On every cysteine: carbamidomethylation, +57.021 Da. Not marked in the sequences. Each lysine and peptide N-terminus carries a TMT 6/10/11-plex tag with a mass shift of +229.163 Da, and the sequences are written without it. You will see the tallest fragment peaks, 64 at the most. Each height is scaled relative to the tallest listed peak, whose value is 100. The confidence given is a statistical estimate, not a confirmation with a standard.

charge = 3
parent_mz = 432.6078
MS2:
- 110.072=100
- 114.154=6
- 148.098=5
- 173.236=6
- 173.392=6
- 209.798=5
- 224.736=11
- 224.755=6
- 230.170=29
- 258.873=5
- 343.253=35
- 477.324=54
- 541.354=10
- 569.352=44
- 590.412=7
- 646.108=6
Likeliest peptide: LPEHITK (prob. 90%)
Molecular formula: C54[13C]8H104N12[15N]2O15 | Mass error: +0.1 ppm | Backbone bonds with an ion: 4 of 6 | Source protein: Serine/threonine-protein kinase D1 (PRKD1, Q15139) | Position in protein: 678-684 | Organism: Homo sapiens | Observed mass: 1294.802 Da | Order not fixed by the main ion series: P2-E3, T6-K7
Fragment assignments:
y2 477.324
y3 590.412
b1 343.253
b3 569.352
a3 541.354
imm. H 110.072
intact tag 230.170

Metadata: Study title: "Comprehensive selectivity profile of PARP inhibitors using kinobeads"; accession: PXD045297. The sample is from Homo sapiens. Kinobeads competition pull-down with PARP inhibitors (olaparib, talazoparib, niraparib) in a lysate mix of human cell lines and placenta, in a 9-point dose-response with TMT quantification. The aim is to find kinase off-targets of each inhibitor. Conditions of this sample: material: lysate mix of HEK293, K-562, HepG2 cells and placenta; method: kinobeads pull-down, TMT labelled. Proteins were proteolysed with trypsin.